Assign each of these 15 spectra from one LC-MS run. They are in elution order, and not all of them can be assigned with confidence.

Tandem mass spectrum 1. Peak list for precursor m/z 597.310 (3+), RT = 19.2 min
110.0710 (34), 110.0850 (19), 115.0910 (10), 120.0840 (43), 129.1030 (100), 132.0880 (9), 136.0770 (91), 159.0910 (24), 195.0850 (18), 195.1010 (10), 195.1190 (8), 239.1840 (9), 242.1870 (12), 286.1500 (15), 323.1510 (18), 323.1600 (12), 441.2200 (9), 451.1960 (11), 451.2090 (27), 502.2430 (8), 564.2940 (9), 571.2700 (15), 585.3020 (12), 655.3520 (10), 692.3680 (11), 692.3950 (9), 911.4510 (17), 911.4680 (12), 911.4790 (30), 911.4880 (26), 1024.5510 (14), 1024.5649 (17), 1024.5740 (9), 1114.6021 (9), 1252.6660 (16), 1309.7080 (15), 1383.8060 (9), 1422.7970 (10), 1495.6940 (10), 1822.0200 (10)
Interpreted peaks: 110.0710 (H immonium), 655.3520 (b12++), 911.4680 (b8), 1024.5510 (b9), 1252.6660 (b11), 1309.7080 (b12), 1422.7970 (b13)
Possible sequences:
1. KVIHDNFGIVEGLM[Oxidation]TT [probable, 90%]
PTMs: oxidation on M14; Molecular formula: C79H128N20O25S; Source protein: Glyceraldehyde-3-phosphate dehydrogenase (GAPDH, P04406); Residues: 162-177; Stretches of unproven order: K1-G8, V10-E11, M14-T16

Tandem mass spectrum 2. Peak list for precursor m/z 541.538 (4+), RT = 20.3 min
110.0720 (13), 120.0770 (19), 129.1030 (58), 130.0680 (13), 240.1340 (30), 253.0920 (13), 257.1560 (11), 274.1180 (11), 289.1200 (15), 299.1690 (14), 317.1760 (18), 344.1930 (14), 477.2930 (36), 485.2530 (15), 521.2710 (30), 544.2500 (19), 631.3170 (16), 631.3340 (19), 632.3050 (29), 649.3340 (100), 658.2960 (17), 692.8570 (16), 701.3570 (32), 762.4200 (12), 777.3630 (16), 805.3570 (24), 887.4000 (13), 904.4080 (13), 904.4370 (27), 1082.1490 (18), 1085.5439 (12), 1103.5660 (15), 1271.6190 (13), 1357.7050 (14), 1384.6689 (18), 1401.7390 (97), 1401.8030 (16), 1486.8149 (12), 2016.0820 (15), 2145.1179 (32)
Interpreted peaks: 110.0720 (H immonium), 253.0920 (DH internal), 274.1180 (SW internal), 344.1930 (QKS internal), 521.2710 (y4), 544.2500 (b4), 631.3170 (y5-H2O), 632.3050 (y5-NH3), 649.3340 (y5), 658.2960 (b5), 692.8570 (b12-NH3++), 701.3570 (b12++), 762.4200 (y6), 805.3570 (b6), 887.4000 (b7-NH3), 904.4370 (b7), 1085.5439 (b9-H2O), 1103.5660 (b9), 1401.7390 (b12)
Possible sequences:
1. KYDHNFVKAINAIQKSWT [probable, 90%]
PTMs: none; Molecular formula: C100H151N27O27; Source protein: Dipeptidyl peptidase 1 (CTSC, P53634); Residues: 169-186; Stretches of unproven order: K1-H4, K8-A9, I10-A12, K15-T18

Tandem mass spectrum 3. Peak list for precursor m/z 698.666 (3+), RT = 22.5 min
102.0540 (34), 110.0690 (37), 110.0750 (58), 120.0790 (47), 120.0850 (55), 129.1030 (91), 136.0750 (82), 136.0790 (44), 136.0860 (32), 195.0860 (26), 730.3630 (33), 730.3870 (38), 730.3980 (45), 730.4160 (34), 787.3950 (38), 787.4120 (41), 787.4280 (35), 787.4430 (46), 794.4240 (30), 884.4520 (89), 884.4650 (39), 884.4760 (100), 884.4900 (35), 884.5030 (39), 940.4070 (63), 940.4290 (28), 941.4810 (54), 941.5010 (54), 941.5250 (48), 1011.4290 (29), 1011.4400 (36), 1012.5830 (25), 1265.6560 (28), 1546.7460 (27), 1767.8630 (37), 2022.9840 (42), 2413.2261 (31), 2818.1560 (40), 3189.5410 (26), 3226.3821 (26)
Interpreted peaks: 102.0540 (E immonium), 730.3870 (y6), 787.4120 (y7), 884.4650 (y8), 940.4070 (b9), 941.4810 (y9), 1011.4290 (b10)
Possible sequences:
1. SPEPEAEAEAAAGPGPCERLL [probable, 90%]
PTMs: none; Molecular formula: C88H140N24O33S; Source protein: Sequestosome-1 (SQSTM1, Q13501); Residues: 28-48; Stretches of unproven order: S1-E9, P16-L21

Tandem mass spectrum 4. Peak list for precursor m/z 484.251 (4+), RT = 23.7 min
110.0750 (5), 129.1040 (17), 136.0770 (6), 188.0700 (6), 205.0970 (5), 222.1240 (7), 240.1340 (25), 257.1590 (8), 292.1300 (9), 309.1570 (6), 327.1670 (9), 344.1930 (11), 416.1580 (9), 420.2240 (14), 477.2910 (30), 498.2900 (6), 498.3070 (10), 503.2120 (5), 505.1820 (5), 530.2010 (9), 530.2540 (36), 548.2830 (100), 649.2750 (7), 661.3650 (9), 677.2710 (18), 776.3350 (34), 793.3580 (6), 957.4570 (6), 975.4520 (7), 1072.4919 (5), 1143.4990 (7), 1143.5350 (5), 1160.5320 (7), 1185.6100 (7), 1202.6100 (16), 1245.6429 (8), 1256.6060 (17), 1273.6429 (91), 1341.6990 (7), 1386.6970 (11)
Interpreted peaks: 136.0770 (Y immonium), 205.0970 (y1), 257.1590 (QK internal), 292.1300 (y2), 344.1930 (QKS internal), 416.1580 (b3), 420.2240 (y3), 530.2010 (b4), 548.2830 (y4), 649.2750 (a5), 661.3650 (y5), 677.2710 (b5), 776.3350 (b6), 957.4570 (b8-H2O), 975.4520 (b8), 1202.6100 (b10), 1245.6429 (a11), 1256.6060 (b11-NH3), 1273.6429 (b11), 1386.6970 (b12)
Possible sequences:
1. YDHNFVKAINAIQKSW [confident, 99%]
PTMs: none; Molecular formula: C90H132N24O24; Source protein: Dipeptidyl peptidase 1 (CTSC, P53634); Residues: 170-185; Stretches of unproven order: Y1-H3, K7-A8, I9-N10

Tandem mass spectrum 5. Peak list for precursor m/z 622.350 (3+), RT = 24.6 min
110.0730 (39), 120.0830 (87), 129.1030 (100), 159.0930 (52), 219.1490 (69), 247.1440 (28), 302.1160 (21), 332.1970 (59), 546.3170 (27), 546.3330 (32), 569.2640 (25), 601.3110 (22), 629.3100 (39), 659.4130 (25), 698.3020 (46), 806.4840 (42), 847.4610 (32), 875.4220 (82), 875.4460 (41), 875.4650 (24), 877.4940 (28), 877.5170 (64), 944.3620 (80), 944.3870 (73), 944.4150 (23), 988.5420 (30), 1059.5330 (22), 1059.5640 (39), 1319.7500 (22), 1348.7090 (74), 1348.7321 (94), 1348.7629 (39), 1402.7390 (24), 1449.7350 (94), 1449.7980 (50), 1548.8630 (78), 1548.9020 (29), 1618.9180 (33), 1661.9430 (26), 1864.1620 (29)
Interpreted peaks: 110.0730 (H immonium), 120.0830 (F immonium), 219.1490 (a2), 247.1440 (b2), 332.1970 (y4), 546.3170 (y6), 659.4130 (y7), 806.4840 (y8), 875.4460 (b7), 877.5170 (y9), 988.5420 (b8), 1059.5640 (b9), 1402.7390 (b12-H2O), 1618.9180 (y15), 1661.9430 (b14)
Possible sequences:
1. FVKEFSHIAFLTIKGAG [confident, 99%]
PTMs: none; Molecular formula: C90H137N21O22; Source protein: Lysosomal protective protein (CTSA, P10619); Residues: 440-456; Stretches of unproven order: F1-V2, K3-H7, T12-I13, G15-G17

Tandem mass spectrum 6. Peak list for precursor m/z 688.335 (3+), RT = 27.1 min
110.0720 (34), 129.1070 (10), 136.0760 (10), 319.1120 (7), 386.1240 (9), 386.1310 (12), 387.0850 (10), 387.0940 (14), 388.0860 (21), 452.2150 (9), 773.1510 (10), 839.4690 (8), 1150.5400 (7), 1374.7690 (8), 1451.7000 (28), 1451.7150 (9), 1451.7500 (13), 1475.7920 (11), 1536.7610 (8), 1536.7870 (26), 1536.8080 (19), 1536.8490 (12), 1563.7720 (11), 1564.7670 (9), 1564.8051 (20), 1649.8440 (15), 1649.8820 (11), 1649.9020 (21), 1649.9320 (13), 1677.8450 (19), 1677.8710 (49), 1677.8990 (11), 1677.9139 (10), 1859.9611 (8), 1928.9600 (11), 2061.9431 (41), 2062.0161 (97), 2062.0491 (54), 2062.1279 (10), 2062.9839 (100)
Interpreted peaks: 110.0720 (H immonium), 136.0760 (Y immonium), 386.1310 (y3), 1150.5400 (b9-NH3), 1451.7000 (b12), 1536.7870 (a13), 1564.8051 (b13), 1649.8820 (a14), 1677.8710 (b14), 2062.9839 (prec)
Possible sequences:
1. SDNYRVFERVANILHDD [possible, 60%]

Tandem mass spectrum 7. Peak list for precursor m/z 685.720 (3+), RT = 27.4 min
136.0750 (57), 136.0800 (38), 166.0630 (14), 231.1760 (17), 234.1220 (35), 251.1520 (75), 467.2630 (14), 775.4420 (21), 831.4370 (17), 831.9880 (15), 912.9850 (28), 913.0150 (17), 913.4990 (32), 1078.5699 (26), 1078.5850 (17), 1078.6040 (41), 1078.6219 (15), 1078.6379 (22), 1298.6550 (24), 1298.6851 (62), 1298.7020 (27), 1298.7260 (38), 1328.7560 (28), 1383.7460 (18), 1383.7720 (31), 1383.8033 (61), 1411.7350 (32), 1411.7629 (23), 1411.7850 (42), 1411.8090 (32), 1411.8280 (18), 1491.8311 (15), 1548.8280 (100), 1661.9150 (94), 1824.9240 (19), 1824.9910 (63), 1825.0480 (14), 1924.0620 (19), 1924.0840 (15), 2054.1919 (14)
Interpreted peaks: 136.0750 (Y immonium), 231.1760 (y2), 251.1520 (b2), 912.9850 (b15++), 1328.7560 (b11), 1491.8311 (b12), 1548.8280 (b13), 1661.9150 (b14), 1824.9910 (b15), 1924.0620 (b16)
Possible sequences:
1. LHPVLQRQQLDYGIYVI [probable, 90%]
PTMs: none; Molecular formula: C96H151N25O25; Source protein: Beta-1,4-galactosyltransferase 1 (B4GALT1, P15291); Residues: 198-214; Stretches of unproven order: L1-H2, P3-D11

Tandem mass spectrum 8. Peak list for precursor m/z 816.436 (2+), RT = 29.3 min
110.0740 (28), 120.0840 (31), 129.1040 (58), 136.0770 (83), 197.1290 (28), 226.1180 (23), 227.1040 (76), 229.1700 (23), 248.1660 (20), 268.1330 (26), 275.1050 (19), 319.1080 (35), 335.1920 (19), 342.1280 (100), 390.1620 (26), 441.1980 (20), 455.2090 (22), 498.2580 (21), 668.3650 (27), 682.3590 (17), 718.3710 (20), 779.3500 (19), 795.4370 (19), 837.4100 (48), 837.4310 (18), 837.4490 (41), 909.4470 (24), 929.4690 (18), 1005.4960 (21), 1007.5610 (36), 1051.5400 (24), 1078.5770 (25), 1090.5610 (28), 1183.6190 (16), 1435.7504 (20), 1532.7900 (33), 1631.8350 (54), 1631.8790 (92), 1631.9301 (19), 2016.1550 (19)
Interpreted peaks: 136.0770 (Y immonium), 197.1290 (b2), 335.1920 (y3), 342.1280 (PED internal), 441.1980 (b4), 718.3710 (y13++), 795.4370 (b8), 837.4310 (y7), 1078.5770 (y10), 1435.7504 (y13), 1532.7900 (y14)
Possible sequences:
1. VPEDLAGLPEYLSKT [probable, 90%]
PTMs: none; Molecular formula: C74H118N16O25; Source protein: Transient receptor potential cation channel subfamily V member 2 (TRPV2, Q9Y5S1); Residues: 87-101; Stretches of unproven order: E3-D4, A6-L8, P9-L12, S13-T15

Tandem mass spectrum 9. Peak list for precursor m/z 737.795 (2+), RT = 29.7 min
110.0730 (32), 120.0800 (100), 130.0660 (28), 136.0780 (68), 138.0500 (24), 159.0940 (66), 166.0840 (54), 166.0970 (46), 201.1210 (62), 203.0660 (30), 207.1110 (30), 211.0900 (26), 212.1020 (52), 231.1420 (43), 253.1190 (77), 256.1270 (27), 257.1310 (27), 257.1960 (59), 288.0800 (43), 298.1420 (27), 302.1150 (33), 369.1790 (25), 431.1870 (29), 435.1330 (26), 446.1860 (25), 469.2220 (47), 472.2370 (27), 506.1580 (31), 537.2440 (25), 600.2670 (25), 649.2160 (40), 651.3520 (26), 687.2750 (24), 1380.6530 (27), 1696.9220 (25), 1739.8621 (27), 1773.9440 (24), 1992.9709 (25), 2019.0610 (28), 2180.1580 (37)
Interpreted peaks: 120.0800 (F immonium), 159.0940 (W immonium), 166.0840 (y1), 203.0660 (a2), 253.1190 (y2), 288.0800 (b3), 506.1580 (b5)
Possible sequences:
1. DDGM[Oxidation]AVATGSWDSF [probable, 90%]
PTMs: oxidation on M4; Molecular formula: C62H87N15O25S; Stretches of unproven order: D1-G3, M4-A5, V6-D12

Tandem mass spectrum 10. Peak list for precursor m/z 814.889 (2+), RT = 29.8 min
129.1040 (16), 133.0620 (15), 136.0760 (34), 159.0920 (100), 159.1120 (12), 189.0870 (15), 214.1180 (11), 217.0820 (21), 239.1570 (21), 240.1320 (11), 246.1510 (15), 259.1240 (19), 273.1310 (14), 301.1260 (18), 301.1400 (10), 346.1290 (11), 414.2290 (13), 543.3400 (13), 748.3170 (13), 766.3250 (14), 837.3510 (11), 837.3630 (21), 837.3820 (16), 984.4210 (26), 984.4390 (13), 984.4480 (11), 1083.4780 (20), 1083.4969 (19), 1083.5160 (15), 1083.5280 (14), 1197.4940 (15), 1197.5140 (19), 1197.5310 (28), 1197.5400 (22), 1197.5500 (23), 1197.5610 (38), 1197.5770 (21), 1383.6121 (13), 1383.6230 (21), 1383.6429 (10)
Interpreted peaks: 133.0620 (y1), 136.0760 (Y immonium), 159.0920 (W immonium), 189.0870 (a2), 214.1180 (VN internal), 217.0820 (b2), 346.1290 (b3), 748.3170 (b6-H2O), 766.3250 (b6), 837.3630 (b7), 984.4390 (b8), 1083.4969 (b9), 1197.5400 (b10), 1383.6230 (b11)
Possible sequences:
1. SEEEKYAFVNWIN [confident, 99%]
PTMs: none; Molecular formula: C75H105N17O24; Stretches of unproven order: S1-E2, E4-Y6

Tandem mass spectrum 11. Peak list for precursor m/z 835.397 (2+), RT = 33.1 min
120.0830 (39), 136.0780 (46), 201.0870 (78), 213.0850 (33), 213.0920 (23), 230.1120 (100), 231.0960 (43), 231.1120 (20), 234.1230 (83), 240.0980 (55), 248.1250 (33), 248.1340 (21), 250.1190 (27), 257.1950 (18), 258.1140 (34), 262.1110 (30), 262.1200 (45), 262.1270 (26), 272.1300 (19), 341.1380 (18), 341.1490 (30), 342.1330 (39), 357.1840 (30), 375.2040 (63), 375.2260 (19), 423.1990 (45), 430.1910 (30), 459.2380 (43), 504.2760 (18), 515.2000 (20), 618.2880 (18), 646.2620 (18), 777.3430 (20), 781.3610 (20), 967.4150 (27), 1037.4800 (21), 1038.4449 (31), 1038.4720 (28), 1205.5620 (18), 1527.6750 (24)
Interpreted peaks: 120.0830 (F immonium), 136.0780 (Y immonium), 201.0870 (EA internal), 230.1120 (y2-H2O), 231.0960 (y2-NH3), 234.1230 (a2), 248.1250 (y2), 262.1200 (b2), 375.2040 (b3), 430.1910 (y4-H2O), 618.2880 (b5), 781.3610 (b6), 967.4150 (b8), 1038.4449 (b9), 1205.5620 (b11-NH3)
Possible sequences:
1. NFLENYGEALAAEQT [confident, 99%]
PTMs: none; Molecular formula: C73H108N18O27; Source protein: Solute carrier family 12 member 6 (SLC12A6, Q9UHW9); Residues: 799-813; Stretches of unproven order: N1-F2, E4-N5, G7-E8, L10-E13, Q14-T15

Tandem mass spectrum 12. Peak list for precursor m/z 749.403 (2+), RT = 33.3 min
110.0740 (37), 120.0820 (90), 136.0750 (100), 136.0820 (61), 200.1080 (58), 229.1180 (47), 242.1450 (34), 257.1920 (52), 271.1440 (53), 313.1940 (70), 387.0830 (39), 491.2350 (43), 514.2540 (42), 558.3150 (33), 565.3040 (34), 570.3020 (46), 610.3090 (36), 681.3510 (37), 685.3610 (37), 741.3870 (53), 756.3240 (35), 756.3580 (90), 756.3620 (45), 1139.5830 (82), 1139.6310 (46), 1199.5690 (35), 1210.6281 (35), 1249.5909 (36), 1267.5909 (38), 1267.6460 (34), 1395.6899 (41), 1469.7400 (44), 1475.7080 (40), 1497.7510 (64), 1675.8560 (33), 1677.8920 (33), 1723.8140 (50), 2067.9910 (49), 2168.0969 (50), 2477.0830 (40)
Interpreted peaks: 558.3150 (y6), 570.3020 (b5), 756.3580 (b7), 1139.5830 (b11), 1210.6281 (b12), 1267.6460 (b13)
Possible sequences:
1. LEQQADALAQAAGLV [probable, 90%]
PTMs: none; Molecular formula: C64H108N18O23; Source protein: Proprotein convertase subtilisin/kexin type 7 (PCSK7, Q16549); Residues: 70-84; Stretches of unproven order: L1-A5, D6-A7, L8-A9, Q10-A11, L14-V15

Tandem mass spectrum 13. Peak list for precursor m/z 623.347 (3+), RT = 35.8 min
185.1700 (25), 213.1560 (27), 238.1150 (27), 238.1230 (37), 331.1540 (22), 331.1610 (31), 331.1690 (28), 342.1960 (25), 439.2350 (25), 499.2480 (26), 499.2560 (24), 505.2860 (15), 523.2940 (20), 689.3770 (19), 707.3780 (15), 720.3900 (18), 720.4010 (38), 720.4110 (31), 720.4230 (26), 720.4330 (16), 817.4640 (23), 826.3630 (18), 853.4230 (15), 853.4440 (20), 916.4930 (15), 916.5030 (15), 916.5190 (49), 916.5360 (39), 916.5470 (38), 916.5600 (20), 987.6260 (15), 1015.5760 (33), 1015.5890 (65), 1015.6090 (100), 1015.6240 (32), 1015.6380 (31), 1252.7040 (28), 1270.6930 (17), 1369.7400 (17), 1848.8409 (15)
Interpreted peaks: 331.1610 (y4), 439.2350 (PPPF internal), 499.2480 (y6), 720.4110 (b7), 817.4640 (b8), 853.4440 (y10), 916.5360 (b9), 1015.5890 (b10), 1252.7040 (b13-H2O)
Possible sequences:
1. LPPPFPAPVVPASVPAPSAG [probable, 90%]
PTMs: none; Molecular formula: C90H138N20O23; Source protein: ADP-ribosylation factor-binding protein GGA3 (GGA3, Q9NZ52); Residues: 461-480; Stretches of unproven order: L1-A7, P11-V14, P15-A16, P17-G20

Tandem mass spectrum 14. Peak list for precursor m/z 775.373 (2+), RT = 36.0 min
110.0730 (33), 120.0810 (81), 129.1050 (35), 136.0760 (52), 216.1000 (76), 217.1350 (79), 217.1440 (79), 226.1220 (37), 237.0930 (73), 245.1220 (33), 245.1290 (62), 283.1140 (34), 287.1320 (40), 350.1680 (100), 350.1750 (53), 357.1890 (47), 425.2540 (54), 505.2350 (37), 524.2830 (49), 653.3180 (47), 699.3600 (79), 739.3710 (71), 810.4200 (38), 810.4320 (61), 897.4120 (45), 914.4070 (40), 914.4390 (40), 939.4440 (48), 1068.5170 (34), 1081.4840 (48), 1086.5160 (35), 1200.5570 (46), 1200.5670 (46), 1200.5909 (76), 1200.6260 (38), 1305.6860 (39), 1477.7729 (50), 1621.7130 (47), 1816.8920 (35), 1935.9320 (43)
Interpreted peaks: 120.0810 (F immonium), 216.1000 (b2), 287.1320 (b3), 350.1680 (y3), 524.2830 (PQGGLA internal), 739.3710 (b8), 810.4200 (b9), 939.4440 (b10), 1068.5170 (b11-H2O), 1086.5160 (b11), 1200.5670 (b12)
Possible sequences:
1. TNAPQGGLAEFNPFS [confident, 99%]
PTMs: none; Molecular formula: C69H100N18O23; Source protein: Secretory carrier-associated membrane protein 2 (SCAMP2, O15127); Residues: 27-41; Stretches of unproven order: T1-N2, P4-L8, P13-S15

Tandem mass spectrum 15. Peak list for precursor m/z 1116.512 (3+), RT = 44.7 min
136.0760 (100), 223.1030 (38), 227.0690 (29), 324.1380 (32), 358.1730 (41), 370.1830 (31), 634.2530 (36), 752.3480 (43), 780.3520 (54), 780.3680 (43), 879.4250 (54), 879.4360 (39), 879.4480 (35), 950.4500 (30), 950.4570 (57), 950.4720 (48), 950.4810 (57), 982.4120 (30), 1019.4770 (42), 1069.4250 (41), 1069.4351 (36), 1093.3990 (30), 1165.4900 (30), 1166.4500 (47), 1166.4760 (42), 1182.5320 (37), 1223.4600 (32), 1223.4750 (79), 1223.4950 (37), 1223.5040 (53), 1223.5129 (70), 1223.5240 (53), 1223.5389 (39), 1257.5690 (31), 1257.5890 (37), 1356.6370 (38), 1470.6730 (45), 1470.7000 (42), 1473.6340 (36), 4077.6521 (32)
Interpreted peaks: 136.0760 (Y immonium), 227.0690 (b2-H2O), 1165.4900 (b9)
Possible sequences:
1. EDGKWRDYDRYYERNELYREKYDW [possible, 60%]

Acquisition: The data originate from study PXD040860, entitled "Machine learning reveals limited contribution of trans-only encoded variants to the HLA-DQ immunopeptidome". Species sampled: Homo sapiens. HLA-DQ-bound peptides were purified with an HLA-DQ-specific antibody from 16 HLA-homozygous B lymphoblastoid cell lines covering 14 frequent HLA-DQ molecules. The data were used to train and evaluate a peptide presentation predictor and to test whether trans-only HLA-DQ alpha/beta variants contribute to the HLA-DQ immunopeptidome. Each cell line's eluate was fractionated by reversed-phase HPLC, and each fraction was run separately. Experimental condition: run type: fraction series; strain: IHW09090; material: HLA-homozygous B lymphoblastoid cells; medium: RPMI with 15% fetal bovine serum and sodium pyruvate; extract: HLA-DQ-bound peptides (SPVL3 antibody affinity eluate); fraction: RP-HPLC fraction 24. A protease was not used on the sample before the peptides were measured. Instrument = TripleTOF 5600.